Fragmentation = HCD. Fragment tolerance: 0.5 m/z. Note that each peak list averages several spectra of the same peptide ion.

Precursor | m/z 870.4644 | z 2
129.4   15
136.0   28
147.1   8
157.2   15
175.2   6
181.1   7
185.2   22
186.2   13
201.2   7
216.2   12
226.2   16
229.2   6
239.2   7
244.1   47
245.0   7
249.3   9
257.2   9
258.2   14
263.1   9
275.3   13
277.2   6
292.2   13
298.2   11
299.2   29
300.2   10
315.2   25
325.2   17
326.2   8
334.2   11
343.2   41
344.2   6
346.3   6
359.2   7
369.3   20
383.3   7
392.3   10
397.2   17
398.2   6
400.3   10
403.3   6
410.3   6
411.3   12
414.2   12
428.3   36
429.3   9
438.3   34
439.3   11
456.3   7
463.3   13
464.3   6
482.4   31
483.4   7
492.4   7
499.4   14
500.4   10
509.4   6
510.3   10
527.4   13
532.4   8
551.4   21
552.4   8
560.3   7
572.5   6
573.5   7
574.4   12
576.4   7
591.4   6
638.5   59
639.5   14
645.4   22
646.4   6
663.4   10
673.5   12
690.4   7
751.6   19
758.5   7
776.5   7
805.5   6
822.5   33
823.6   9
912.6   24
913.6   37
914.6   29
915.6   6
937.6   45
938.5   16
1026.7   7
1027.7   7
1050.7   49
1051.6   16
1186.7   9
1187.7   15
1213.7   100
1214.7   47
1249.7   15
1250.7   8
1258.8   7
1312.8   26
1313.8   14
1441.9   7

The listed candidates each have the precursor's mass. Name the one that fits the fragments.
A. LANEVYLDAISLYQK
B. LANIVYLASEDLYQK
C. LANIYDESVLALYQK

Candidate A. Matches among the b and y ions: 18 for A, 7 for B and 9 for C.

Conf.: 99%
Explained peaks: Imm-Y (136.0), y(1)+ (147.1), a(2)+ (157.2), b(2)+ (185.2), y(2)-H2O+ (257.2), y(2)-NH3+ (258.2), y(2)+ (275.3), b(3)+ (299.2), a(4)+ (400.3), b(4)-H2O+ (410.3), b(4)-NH3+ (411.3), b(4)+ (428.3), b(4)+ iso1 (429.3), y(3)+ (438.3), y(3)+ iso1 (439.3), a(5)+ (499.4), b(5)-H2O+ (509.4), b(5)-NH3+ (510.3), b(5)+ (527.4), y(4)+ (551.4), y(4)+ iso1 (552.4), y(5)+ (638.5), y(5)+ iso1 (639.5), b(6)-NH3+ (673.5), b(6)+ (690.4), y(6)+ (751.6), y(7)-NH3+ (805.5), y(7)+ (822.5), y(7)+ iso1 (823.6), y(8)+ (937.6), y(8)+ iso1 (938.5), y(9)+ (1050.7), y(9)+ iso1 (1051.6), y(10)+ (1213.7), y(10)+ iso1 (1214.7), y(11)+ (1312.8), y(11)+ iso1 (1313.8), y(12)+ (1441.9)